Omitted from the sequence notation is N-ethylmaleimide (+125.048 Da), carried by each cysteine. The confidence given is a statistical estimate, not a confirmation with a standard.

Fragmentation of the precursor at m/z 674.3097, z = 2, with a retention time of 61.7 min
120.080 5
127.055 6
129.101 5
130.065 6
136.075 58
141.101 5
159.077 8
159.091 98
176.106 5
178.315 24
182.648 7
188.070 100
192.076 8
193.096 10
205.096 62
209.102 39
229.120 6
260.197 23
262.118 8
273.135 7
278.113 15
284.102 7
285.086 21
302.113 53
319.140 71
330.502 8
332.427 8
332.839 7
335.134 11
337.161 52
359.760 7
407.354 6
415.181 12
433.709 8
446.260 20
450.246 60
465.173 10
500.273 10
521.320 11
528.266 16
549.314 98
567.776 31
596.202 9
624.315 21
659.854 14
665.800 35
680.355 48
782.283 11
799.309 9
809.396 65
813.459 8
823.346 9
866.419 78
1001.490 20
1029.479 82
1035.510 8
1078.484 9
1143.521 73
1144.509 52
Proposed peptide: AHQLVMEGYNW
Conf.: 0.99
Mass error: -2.2 ppm
Cleavages seen: 9 of 10
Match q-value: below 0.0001
Observed mass: 1346.605 Da
Residues whose order the peaks leave open: A1-H2
Marked peaks:
136.075 → immonium Y
159.091 → immonium W
205.096 → y1
209.102 → b2
278.113 → internal YN
302.113 → y2-NH3
319.140 → y2
335.134 → internal GYN
337.161 → b3
433.709 → b8^2+
450.246 → b4
465.173 → y3-NH3
521.320 → a5
549.314 → b5
665.800 → p-NH3^2+
680.355 → b6
782.283 → y6-NH3
799.309 → y6
809.396 → b7
866.419 → b8
1001.490 → a9
1029.479 → b9
1143.521 → b10

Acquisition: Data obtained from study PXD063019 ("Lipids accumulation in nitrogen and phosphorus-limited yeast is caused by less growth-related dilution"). The study covers Yarrowia lipolytica and Rhodotorula toruloides. Experimental condition: strain: IFO0880; material: cells; method: label-free data-dependent acquisition, Orbitrap Fusion Lumos. Protein cleavage by trypsin. Method used for fragmentation: HCD.